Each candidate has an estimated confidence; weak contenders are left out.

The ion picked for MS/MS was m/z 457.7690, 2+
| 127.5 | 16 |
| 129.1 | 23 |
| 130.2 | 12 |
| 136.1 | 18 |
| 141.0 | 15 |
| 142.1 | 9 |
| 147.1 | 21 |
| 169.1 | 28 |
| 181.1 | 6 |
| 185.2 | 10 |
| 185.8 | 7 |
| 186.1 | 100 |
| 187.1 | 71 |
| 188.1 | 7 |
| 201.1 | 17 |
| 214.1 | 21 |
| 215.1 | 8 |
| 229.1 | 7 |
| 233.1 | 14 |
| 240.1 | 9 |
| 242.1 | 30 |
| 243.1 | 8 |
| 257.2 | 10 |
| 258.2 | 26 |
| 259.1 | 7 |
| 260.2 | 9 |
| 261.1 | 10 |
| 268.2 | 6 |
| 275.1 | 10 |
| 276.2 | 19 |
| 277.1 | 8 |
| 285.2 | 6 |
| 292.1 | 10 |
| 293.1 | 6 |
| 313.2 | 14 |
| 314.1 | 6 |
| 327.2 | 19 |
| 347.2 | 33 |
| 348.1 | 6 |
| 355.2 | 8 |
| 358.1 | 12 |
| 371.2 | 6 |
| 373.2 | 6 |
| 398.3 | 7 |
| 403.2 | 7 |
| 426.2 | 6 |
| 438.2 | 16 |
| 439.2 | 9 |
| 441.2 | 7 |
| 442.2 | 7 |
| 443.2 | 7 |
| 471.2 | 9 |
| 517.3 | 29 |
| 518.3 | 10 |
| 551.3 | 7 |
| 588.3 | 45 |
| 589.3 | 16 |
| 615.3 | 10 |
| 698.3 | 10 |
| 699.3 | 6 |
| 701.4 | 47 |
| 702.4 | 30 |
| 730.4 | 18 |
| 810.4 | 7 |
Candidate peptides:
1. NVLAGLAEK (firm, 99%)
Mods: none; Elemental formula: C40H71N11O13; Theoretical neutral mass: 913.5233 Da; Error: +0.2 ppm; Cleavages seen: 6 of 8; Protein: Methyltransferase type 11 (Tery_1479, Q115Q6); Order not shown by the fragments: N1-V2, G5-L6
Peak annotations:
| 127.5 | 16 | (?)
| 129.1 | 23 | (y1-H2O+)
| 130.2 | 12 | (?)
| 136.1 | 18 | (?)
| 141.0 | 15 | (?)
| 142.1 | 9 | (?)
| 147.1 | 21 | (y1+)
| 169.1 | 28 | (?)
| 181.1 | 6 | (?)
| 185.2 | 10 | (?)
| 185.8 | 7 | (?)
| 186.1 | 100 | (a2+)
| 187.1 | 71 | (?)
| 188.1 | 7 | (?)
| 201.1 | 17 | (?)
| 214.1 | 21 | (b2+)
| 215.1 | 8 | (?)
| 229.1 | 7 | (?)
| 233.1 | 14 | (?)
| 240.1 | 9 | (?)
| 242.1 | 30 | (?)
| 243.1 | 8 | (?)
| 257.2 | 10 | (?)
| 258.2 | 26 | (?)
| 259.1 | 7 | (?)
| 260.2 | 9 | (?)
| 261.1 | 10 | (?)
| 268.2 | 6 | (?)
| 275.1 | 10 | (?)
| 276.2 | 19 | (y2+)
| 277.1 | 8 | (?)
| 285.2 | 6 | (?)
| 292.1 | 10 | (?)
| 293.1 | 6 | (?)
| 313.2 | 14 | (?)
| 314.1 | 6 | (?)
| 327.2 | 19 | (b3+)
| 347.2 | 33 | (y3+)
| 348.1 | 6 | (?)
| 355.2 | 8 | (?)
| 358.1 | 12 | (?)
| 371.2 | 6 | (?)
| 373.2 | 6 | (?)
| 398.3 | 7 | (b4+)
| 403.2 | 7 | (?)
| 426.2 | 6 | (?)
| 438.2 | 16 | (b5-NH3+)
| 439.2 | 9 | (?)
| 441.2 | 7 | (?)
| 442.2 | 7 | (?)
| 443.2 | 7 | (?)
| 471.2 | 9 | (?)
| 517.3 | 29 | (y5+)
| 518.3 | 10 | (y5+ iso1)
| 551.3 | 7 | (b6-NH3+)
| 588.3 | 45 | (y6+)
| 589.3 | 16 | (y6+ iso1)
| 615.3 | 10 | (?)
| 698.3 | 10 | (?)
| 699.3 | 6 | (?)
| 701.4 | 47 | (y7+)
| 702.4 | 30 | (?)
| 730.4 | 18 | (?)
| 810.4 | 7 | (?)

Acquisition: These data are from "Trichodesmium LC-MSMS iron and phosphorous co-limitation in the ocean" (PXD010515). Sample origin: Trichodesmium erythraeum IMS101. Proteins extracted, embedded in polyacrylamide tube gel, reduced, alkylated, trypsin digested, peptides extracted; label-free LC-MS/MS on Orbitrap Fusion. The sample: strain: IMS101. The proteins underwent trypsin digestion. The experiment used Orbitrap Fusion as its mass spectrometer. Fragment m/z values are accurate only to about 0.5.